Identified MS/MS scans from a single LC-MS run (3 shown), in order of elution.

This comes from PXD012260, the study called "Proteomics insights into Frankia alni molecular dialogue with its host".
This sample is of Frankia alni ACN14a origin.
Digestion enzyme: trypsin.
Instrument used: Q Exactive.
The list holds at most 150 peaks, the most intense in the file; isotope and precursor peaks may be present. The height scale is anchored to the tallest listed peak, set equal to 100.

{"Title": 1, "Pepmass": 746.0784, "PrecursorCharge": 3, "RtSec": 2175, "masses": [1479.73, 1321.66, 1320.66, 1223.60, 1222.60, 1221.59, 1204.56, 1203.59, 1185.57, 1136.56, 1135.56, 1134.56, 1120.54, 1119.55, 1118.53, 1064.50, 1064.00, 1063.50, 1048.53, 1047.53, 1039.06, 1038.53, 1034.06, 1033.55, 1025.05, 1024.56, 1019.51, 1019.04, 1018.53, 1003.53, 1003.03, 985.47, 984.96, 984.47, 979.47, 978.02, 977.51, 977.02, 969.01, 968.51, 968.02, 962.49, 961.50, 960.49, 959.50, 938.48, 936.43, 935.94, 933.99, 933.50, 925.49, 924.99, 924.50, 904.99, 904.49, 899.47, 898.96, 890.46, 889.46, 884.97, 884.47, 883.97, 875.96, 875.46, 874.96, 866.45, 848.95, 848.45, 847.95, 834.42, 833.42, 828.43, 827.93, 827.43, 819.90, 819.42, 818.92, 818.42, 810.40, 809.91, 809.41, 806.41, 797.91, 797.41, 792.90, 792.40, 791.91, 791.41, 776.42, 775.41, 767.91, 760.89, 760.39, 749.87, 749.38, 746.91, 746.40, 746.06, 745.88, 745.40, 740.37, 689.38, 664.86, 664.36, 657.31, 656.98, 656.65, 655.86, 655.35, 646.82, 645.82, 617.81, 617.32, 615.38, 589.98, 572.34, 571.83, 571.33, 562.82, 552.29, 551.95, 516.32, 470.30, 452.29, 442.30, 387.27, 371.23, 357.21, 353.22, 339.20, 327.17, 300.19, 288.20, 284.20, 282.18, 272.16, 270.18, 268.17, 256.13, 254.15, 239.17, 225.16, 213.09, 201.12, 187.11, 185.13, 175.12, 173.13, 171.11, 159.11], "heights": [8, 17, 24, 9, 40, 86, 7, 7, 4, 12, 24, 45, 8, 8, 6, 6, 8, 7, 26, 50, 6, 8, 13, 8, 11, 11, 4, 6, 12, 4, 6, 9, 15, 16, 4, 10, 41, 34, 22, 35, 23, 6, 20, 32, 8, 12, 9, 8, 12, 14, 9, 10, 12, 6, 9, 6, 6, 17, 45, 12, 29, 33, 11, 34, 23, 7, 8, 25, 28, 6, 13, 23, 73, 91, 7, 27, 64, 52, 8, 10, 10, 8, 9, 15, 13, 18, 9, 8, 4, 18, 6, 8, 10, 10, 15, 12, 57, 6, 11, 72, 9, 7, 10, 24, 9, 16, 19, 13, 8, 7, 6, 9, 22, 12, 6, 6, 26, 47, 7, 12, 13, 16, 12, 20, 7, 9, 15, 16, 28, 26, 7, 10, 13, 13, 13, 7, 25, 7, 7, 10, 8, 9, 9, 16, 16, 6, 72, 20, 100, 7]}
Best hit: VAISVLPNDADGQREQLVRR
Confidence: strong
Chemical formula: C94H162N32O31
Share of listed intensity explained: 46%
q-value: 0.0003
Protein match: Sugar ABC transporter (Sugar-binding lipoprotein) (Maltodextrin-binding protein) (FRAAL3765, Q0RJA4)
Taxon: Frankia alni
Measured neutral mass: 2235.213 Da
Peak annotations: 159.11: int(SV-CO), 171.11: b2, 173.13: int(IS-CO), 175.12: y1, 185.13: int(AI), 187.11: int(SV), 201.12: int(IS), 254.15: int(AIS-H2O), 272.16: int(AIS), 282.18: int(ISV-H2O), 284.20: b3, 300.19: int(ISV), 353.22: b4-H2O, 371.23: b4, 442.30: a5, 452.29: b5-H2O, 470.30: b5, 562.82: y9-NH3^2, 571.33: y9^2, 571.83: y9^2 isotope, 572.34: y9^2 2nd isotope, 655.35: y11-H2O^2, 655.86: y11-H2O^2 isotope, 664.36: y11^2, 689.38: y18^3, 818.42: y14-H2O^2, 818.92: y14-NH3^2, 819.42: y14-NH3^2 isotope, 827.43: y14^2, 827.93: y14^2 isotope, 828.43: y14^2 2nd isotope, 874.96: y15-H2O^2, 875.46: y15-NH3^2, 875.96: y15-NH3^2 isotope, 883.97: y15^2, 884.47: y15^2 isotope, 884.97: y15^2 2nd isotope, 924.50: y16-H2O^2, 924.99: y16-NH3^2, 925.49: y16-NH3^2 isotope, 933.50: y16^2, 968.02: y17-H2O^2, 968.51: y17-NH3^2, 969.01: y17-NH3^2 isotope, 977.02: y17^2, 977.51: y17^2 isotope, 978.02: y17^2 2nd isotope, 1024.56: y18-H2O^2, 1025.05: y18-H2O^2 isotope
Apparently also in the isolation window: AVVSSSANC[+57.0215]VEVLR/2 at m/z 745.89, with 270.18: b3, 288.20: y2, 357.21: b4, 387.27: y3, 516.32: y4, 615.38: y5, 775.41: y6, 889.46: y7, 960.49: y8, 1047.53: y9, 1134.56: y10, 1221.59: y11, 1320.66: y12

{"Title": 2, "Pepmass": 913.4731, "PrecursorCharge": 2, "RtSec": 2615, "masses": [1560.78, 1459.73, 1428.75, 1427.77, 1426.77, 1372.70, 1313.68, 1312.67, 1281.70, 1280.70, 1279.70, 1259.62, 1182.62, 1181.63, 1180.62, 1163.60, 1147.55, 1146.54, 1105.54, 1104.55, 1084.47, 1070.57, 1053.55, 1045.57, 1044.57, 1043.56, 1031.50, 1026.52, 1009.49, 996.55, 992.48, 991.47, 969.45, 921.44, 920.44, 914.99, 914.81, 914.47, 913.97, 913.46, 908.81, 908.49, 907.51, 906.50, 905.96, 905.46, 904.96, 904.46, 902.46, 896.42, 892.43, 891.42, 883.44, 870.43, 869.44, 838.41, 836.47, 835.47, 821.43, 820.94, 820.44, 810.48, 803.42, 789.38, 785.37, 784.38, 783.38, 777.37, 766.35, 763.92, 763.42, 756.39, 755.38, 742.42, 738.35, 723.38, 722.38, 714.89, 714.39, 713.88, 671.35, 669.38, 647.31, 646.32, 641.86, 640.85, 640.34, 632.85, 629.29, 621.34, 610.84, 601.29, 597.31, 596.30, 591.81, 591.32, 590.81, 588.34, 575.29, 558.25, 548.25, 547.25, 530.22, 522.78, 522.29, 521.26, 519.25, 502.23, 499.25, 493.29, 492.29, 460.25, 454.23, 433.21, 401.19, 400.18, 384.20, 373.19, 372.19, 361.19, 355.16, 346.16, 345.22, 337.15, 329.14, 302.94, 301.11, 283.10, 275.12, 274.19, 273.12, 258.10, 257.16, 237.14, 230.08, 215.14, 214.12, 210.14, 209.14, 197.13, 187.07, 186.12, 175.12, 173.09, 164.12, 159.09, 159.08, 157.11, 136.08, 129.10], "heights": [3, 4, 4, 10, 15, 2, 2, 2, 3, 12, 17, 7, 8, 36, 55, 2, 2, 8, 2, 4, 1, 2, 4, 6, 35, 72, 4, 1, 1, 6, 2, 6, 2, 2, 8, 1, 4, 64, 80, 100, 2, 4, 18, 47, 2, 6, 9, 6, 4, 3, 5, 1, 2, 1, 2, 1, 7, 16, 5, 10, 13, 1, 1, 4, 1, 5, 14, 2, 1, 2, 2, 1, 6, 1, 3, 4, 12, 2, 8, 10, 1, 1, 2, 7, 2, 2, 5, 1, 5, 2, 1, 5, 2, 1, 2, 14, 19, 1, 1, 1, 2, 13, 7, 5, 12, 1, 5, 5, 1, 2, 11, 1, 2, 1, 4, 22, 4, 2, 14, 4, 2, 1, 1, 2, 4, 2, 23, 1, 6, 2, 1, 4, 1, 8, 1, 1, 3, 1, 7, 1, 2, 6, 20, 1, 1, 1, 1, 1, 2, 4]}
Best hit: ADNVFVHHAITEFAVR
Confidence: very strong
Chemical formula: C83H124N24O23
Share of listed intensity explained: 65%
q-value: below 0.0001
Protein match: Probable transcriptional regulatory protein (FRAAL2159, Q0RNS8)
Taxon: Frankia alni
Measured neutral mass: 1824.932 Da
Peak annotations: 157.11: y1-H2O, 159.08: a2, 175.12: y1, 186.12: int(NV-CO), 187.07: b2, 197.13: int(IT-H2O), 209.14: int(VH-CO), 210.14: int(VH-CO) isotope, 214.12: int(NV), 215.14: int(IT), 230.08: int(DN), 237.14: int(VH), 257.16: y2-NH3, 273.12: a3, 274.19: y2, 275.12: int(HH), 283.10: b3-H2O, 301.11: b3, 329.14: int(DNV), 345.22: y3, 346.16: int(HHA), 361.19: int(NVF), 372.19: a4, 373.19: a4 isotope, 400.18: b4, 401.19: b4 isotope, 492.29: y4, 519.25: a5, 521.26: int(FVHH), 522.29: y9^2, 522.78: y9^2 isotope, 530.22: b5-NH3, 547.25: b5, 548.25: b5 isotope, 590.81: y10^2, 591.32: y10^2 isotope, 621.34: y5, 629.29: b6-NH3, 640.34: y11^2, 640.85: y11^2 isotope, 646.32: b6, 713.88: y12^2, 714.39: y12^2 isotope, 714.89: y12^2 2nd isotope, 722.38: y6, 723.38: y6 isotope, 755.38: a7, 756.39: a7 isotope, 763.42: y13^2, 763.92: y13^2 isotope, 766.35: b7-NH3, 783.38: b7, 784.38: b7 isotope, 820.44: y14^2, 820.94: y14^2 isotope, 835.47: y7, 836.47: y7 isotope, 869.44: y15-NH3^2, 904.46: precursor-H2O^2, 904.96: precursor-NH3^2, 905.46: precursor-NH3^2 isotope, 905.96: precursor-NH3^2 2nd isotope, 906.50: y8, 907.51: y8 isotope, 920.44: b8, 921.44: b8 isotope, 991.47: b9, 1043.56: y9, 1044.57: y9 isotope, 1045.57: y9 2nd isotope, 1104.55: b10, 1163.60: y10-NH3, 1180.62: y10, 1181.63: y10 isotope, 1182.62: y10 2nd isotope, 1279.70: y11, 1280.70: y11 isotope, 1281.70: y11 2nd isotope, 1426.77: y12, 1427.77: y12 isotope

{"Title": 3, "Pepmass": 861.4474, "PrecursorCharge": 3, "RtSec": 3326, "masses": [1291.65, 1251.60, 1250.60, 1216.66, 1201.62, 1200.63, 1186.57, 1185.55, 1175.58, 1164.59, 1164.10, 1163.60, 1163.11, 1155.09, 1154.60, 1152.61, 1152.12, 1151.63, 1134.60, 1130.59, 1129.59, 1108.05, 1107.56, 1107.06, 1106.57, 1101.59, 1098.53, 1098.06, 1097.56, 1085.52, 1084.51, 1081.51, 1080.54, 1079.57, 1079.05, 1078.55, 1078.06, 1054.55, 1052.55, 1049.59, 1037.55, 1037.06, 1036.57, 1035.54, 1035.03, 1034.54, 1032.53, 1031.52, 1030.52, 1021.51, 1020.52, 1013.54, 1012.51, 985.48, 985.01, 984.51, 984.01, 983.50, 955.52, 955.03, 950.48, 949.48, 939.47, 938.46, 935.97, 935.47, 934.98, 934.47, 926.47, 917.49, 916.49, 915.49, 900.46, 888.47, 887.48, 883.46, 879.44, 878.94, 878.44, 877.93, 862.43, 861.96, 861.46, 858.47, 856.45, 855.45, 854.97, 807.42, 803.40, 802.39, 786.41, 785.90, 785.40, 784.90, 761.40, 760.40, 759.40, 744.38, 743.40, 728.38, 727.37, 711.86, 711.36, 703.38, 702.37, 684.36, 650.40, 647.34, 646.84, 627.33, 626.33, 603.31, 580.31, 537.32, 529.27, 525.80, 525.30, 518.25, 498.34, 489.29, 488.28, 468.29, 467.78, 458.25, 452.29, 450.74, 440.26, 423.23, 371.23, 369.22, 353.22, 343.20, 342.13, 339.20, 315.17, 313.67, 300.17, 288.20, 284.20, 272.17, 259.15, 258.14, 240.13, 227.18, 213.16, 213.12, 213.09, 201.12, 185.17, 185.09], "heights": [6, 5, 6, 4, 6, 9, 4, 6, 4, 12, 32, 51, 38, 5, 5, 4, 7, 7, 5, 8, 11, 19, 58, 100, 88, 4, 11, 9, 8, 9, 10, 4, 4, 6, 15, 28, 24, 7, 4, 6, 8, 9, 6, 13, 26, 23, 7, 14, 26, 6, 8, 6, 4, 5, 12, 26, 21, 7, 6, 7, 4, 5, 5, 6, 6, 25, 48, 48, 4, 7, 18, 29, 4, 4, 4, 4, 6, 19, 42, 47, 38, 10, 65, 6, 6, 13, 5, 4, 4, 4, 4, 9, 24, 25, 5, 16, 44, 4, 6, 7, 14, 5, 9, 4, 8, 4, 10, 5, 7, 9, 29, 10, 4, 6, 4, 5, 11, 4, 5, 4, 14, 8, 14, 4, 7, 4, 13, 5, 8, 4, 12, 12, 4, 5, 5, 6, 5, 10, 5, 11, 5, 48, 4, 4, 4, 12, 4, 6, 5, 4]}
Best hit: TGVLGSTVLWFEQDDAGRPLPPAR
Confidence: very strong
Chemical formula: C116H180N32O35
Share of listed intensity explained: 62%
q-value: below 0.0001
Protein match: 4-alpha-glucanotransferase (malQ, Q0RPM8)
Taxon: Frankia alni
Measured neutral mass: 2581.320 Da
Peak annotations: 185.17: int(VL-CO), 201.12: int(TV), 213.16: int(VL), 240.13: b3-H2O, 258.14: b3, 259.15: b3 isotope, 272.17: int(LW-CO), 300.17: int(LW), 343.20: y3, 353.22: b4-H2O, 371.23: b4, 423.23: y4-NH3, 440.26: y4, 467.78: y9^2, 468.29: y9^2 isotope, 525.30: y10^2, 525.80: y10^2 isotope, 646.84: y12^2, 647.34: y12^2 isotope, 650.40: y6, 711.36: y13^2, 711.86: y13^2 isotope, 784.90: y14^2, 785.40: y14^2 isotope, 785.90: y14^2 2nd isotope, 855.45: precursor-H2O^3, 861.46: precursor^3, 877.93: y15^2, 878.44: y15^2 isotope, 878.94: y15^2 2nd isotope, 879.44: y15^2 3rd isotope, 934.47: y16^2, 934.98: y16^2 isotope, 935.47: y16^2 2nd isotope, 935.97: y16^2 3rd isotope, 984.01: y17^2, 984.51: y17^2 isotope, 985.01: y17^2 2nd isotope, 1034.54: y18^2, 1035.03: y18^2 isotope, 1035.54: y18^2 2nd isotope, 1049.59: y10, 1078.06: y19^2, 1078.55: y19^2 isotope, 1079.05: y19^2 2nd isotope, 1097.56: y20-H2O^2, 1098.06: y20-H2O^2 isotope, 1106.57: y20^2, 1107.06: y20^2 isotope, 1107.56: y20^2 2nd isotope, 1108.05: y20^2 3rd isotope, 1154.60: y21-NH3^2, 1155.09: y21-NH3^2 isotope, 1163.11: y21^2, 1163.60: y21^2 isotope, 1164.10: y21^2 2nd isotope